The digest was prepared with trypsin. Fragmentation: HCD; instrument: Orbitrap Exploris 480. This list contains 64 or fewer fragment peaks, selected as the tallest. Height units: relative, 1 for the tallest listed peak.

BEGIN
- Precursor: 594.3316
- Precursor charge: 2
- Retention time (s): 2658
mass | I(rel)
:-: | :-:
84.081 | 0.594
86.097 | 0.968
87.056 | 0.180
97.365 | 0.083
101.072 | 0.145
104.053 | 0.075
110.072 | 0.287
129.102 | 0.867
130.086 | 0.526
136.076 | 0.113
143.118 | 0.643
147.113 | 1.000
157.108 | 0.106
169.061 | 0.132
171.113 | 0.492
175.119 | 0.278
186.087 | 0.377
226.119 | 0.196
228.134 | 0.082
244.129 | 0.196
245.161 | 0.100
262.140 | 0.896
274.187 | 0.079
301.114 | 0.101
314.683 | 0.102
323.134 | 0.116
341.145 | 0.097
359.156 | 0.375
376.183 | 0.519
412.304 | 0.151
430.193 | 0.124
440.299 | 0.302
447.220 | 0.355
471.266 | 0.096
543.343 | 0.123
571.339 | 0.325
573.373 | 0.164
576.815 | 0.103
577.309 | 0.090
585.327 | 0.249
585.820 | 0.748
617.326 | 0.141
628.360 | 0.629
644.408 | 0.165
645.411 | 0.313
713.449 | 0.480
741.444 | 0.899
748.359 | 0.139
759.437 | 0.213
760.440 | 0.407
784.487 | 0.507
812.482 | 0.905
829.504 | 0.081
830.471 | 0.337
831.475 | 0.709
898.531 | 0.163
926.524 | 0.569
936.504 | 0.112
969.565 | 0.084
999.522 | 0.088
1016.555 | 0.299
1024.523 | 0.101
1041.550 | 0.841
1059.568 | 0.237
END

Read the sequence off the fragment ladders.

At charge 2+, a precursor m/z of 594.3316 gives a neutral mass of 1186.649 Da.

y series from the C-terminal end, starting value H2O + H+ (19.018):
y1 147.113: +128.095 = K
y2 262.140: +115.027 = D
y3 376.183: +114.043 = N
y4 447.220: +71.037 = A
y6 617.326: +170.106 = maybe A + V, or G + L/I; order not shown
y7 748.359: +131.033 = M
Taking the last y ion from MH+ leaves 439.30 = residues not identified by this step

b-ion series, N-terminus onward, starting at 1.007 (a proton):
b ion 440.299: +439.292 = residues not identified by this step
b ion 571.339: +131.040 = M
b ion 628.360: +57.021 = G
b ion 741.444: +113.084 = L/I
b ion 812.482: +71.038 = A
b ion 926.524: +114.042 = N
b ion 1041.550: +115.026 = D
Interval from the last b ion to the full peptide (MH+ less H2O): 128.10 = K

These steps get as far as (439.292 Da)MGLANDK, leaving the gaps open. Leu and Ile weigh the same, so both are written L.

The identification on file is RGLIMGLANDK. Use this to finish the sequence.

439.292: RGLI, 439.291 by calculation
Calculated mass 1186.649 Da; observed 1186.649 Da.

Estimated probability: 99%
Peak annotations:
  84.081 Imm-K-NH3
  86.097 Imm-L/I
  87.056 Imm-N
  104.053 Imm-M
  129.102 y1-H2O
  130.086 y1-NH3
  143.118 internal GL-CO
  147.113 y1
  171.113 internal GL
  186.087 internal AN
  244.129 y2-H2O
  262.140 y2
  301.114 internal AND
  314.683 b6++
  359.156 y3-NH3
  376.183 y3
  412.304 a4
  430.193 y4-NH3
  440.299 b4
  447.220 y4
  543.343 a5
  571.339 b5
  585.327 p-H2O++
  585.820 p-NH3++
  617.326 y6
  628.360 b6
  713.449 a7
  741.444 b7
  748.359 y7
  784.487 a8
  812.482 b8
  898.531 a9
  926.524 b9
  1024.523 b10-NH3
  1041.550 b10